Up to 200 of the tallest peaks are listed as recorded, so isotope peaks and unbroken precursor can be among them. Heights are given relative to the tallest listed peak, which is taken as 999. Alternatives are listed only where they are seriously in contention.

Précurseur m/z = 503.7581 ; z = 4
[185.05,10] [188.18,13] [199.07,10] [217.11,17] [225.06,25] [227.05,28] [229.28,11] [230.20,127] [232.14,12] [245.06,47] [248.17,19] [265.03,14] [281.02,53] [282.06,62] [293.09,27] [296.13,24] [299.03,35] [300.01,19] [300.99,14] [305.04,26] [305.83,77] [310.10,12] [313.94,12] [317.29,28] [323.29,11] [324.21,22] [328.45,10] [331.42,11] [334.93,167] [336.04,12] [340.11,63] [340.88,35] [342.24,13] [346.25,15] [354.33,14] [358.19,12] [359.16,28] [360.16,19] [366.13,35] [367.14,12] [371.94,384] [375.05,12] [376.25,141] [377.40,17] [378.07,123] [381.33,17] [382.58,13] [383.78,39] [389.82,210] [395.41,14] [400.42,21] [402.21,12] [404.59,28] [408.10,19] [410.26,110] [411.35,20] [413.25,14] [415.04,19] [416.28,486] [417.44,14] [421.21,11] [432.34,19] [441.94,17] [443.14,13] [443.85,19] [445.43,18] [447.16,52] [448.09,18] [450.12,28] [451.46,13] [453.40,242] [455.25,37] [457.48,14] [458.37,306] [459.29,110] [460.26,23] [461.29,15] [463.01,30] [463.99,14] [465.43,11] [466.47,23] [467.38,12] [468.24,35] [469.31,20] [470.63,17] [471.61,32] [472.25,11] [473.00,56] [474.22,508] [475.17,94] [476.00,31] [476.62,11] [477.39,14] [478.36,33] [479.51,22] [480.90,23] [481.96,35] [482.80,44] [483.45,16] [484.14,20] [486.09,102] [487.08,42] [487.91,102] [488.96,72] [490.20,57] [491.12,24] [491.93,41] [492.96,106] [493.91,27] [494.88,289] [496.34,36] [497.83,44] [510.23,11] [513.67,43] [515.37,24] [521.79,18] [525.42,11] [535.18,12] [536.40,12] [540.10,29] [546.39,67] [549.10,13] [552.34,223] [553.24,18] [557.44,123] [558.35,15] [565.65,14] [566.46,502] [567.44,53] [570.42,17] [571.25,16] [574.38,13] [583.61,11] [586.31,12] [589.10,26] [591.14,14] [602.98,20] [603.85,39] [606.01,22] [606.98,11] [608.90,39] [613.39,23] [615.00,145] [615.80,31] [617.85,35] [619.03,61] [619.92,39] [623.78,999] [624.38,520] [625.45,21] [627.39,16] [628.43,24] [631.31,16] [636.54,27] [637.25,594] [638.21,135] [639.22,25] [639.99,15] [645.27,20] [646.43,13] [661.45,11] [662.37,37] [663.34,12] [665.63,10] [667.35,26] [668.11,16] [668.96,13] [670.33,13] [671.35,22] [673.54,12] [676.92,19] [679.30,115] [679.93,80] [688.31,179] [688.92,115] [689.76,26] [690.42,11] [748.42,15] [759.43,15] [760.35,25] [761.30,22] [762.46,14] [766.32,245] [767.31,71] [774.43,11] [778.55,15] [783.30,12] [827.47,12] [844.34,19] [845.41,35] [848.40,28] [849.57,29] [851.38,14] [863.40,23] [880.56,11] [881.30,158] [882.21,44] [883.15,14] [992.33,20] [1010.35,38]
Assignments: [(334.93, "y6+++"), (359.16, "b1"), (376.25, "y1"), (377.40, "y1 M+1"), (378.07, "y7+++"), (389.82, "y4++"), (416.28, "y8+++"), (458.37, "y5++"), (474.22, "b2"), (475.17, "b2 M+1"), (492.96, "y6-H2O++"), (557.44, "y7-H2O++"), (566.46, "y7++"), (615.00, "y8-H2O++"), (623.78, "y8++"), (637.25, "b3"), (638.21, "b3 M+1"), (679.30, "y3 or y9-H2O++"), (688.31, "y9++"), (766.32, "b4"), (767.31, "b4 M+1"), (881.30, "b5"), (882.21, "b5 M+1"), (1010.35, "b6")]
Match: [TMT6plex]-EDYEDESHVFRK[TMT6plex] (99%)
Mods: a TMT 6/10/11-plex tag on the N-terminus and a TMT 6/10/11-plex tag on K12
Calculated monoisotopic mass: 2011.0053 Da
Error: -1.0 ppm
Share of listed intensity explained: 47%
Bonds covered: 9 of 11

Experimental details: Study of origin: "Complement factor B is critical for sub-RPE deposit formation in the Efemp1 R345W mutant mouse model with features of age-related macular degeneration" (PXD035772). Organism: Mus musculus. Digest: trypsin. Fragment spectra were generated by CID and measured on Orbitrap Fusion Lumos. MS2 resolution: low (0.5 m/z tolerance).